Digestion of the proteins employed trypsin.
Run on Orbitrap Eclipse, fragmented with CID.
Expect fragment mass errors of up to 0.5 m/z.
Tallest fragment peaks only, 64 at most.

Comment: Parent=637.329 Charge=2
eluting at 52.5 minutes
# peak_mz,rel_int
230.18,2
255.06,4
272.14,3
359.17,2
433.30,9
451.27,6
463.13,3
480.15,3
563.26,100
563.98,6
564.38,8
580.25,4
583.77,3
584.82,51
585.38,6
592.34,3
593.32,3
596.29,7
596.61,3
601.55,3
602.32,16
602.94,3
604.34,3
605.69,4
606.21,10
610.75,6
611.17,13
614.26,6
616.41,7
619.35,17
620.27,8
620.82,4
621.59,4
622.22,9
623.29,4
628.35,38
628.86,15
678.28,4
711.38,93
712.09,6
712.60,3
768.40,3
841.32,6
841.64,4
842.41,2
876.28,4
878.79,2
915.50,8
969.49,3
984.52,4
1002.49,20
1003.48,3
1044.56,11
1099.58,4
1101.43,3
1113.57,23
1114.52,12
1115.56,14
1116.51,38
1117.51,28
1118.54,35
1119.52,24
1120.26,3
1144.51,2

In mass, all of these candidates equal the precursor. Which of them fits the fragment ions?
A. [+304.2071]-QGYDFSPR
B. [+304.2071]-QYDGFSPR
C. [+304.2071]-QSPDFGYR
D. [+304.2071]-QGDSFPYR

Answer: B ([+304.2071]-QYDGFSPR). For the b and y ions, the match counts are 9 for A, 12 for B, 4 for C and 4 for D.

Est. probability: 99%
Labelled peaks:
* 272.14 = y2
* 359.17 = y3
* 433.30 = b1
* 563.26 = y5
* 596.29 = b2
* 628.35 = precursor-H2O++
* 678.28 = y6
* 711.38 = b3
* 768.40 = b4
* 841.32 = y7
* 915.50 = b5
* 984.52 = b6-H2O
* 1002.49 = b6
* 1003.48 = b6 isotope
* 1099.58 = b7